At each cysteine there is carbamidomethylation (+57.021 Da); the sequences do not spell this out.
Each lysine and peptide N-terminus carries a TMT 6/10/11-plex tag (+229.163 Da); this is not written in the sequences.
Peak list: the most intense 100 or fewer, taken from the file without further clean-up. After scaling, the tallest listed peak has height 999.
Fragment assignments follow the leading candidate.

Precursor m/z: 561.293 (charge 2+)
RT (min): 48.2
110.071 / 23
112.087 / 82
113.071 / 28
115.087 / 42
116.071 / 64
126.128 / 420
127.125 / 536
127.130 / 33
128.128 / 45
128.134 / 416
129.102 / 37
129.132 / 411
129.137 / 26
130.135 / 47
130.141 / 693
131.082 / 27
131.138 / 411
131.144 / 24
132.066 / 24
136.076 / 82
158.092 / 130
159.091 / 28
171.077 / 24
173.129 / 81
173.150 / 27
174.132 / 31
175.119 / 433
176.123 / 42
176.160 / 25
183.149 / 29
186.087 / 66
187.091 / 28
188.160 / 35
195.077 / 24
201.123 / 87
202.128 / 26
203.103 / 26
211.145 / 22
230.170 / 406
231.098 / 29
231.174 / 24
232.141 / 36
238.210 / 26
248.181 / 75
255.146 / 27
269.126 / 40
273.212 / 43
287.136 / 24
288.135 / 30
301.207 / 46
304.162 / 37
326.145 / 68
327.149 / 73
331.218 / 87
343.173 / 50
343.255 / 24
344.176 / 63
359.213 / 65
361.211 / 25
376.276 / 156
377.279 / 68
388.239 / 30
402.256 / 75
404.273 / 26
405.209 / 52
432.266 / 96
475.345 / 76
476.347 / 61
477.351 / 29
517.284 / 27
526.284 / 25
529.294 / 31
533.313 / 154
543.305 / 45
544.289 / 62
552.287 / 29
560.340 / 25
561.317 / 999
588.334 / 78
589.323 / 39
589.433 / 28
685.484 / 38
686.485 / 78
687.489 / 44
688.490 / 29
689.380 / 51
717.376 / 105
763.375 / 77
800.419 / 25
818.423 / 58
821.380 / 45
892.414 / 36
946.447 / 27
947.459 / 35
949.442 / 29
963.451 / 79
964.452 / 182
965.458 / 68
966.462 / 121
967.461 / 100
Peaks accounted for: immonium R-17 = 112.087, reporter = 126.128, reporter = 127.125, reporter = 127.130, reporter = 128.128, reporter = 128.134, reporter = 129.132, reporter = 129.137, reporter = 130.135, reporter = 130.141, reporter = 131.138, reporter = 131.144, y1-17 = 158.092, immonium W = 159.091, y1 = 175.119, y1 M+1 = 176.123, intact tag = 230.170, intact tag M+1 = 231.174, a1 = 273.212, y2-17 = 287.136, b1 = 301.207, y2 = 304.162, b2 = 402.256, y3 = 405.209, precursor-18^2+ = 552.287, b3 = 588.334, a4 = 689.380, b4 = 717.376, b5-18 = 800.419, b5 = 818.423, y6 = 821.380, b6 = 947.459
First choice: ATWETER [confident, 99%]
Molecular formula: C46[13C]4H77N12[15N]O16 | Bonds covered: 6 of 6 | Order not fixed by the main ion series: none

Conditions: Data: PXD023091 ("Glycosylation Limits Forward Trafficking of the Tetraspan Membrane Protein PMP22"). Derived from Homo sapiens. The study asks how N-glycosylation and ER quality control factors limit plasma membrane trafficking of PMP22 and its Charcot-Marie-Tooth disease variants. Myc-tagged wild type, glycosylation-deficient N41Q and unstable L16P PMP22 were expressed in HEK293 cells and co-immunoprecipitated with anti-myc beads; interacting proteins were quantified by TMT 6-plex against mock (untagged) controls. Recorded for this sample: strain: HEK293; material: cell lysate; treatment: anti-myc co-immunoprecipitation (PMP22 bait); extract: anti-myc immunoprecipitate; method: TMT 6-plex, MudPIT LC-MS/MS. Digestion enzyme: trypsin. The fragments were produced by HCD.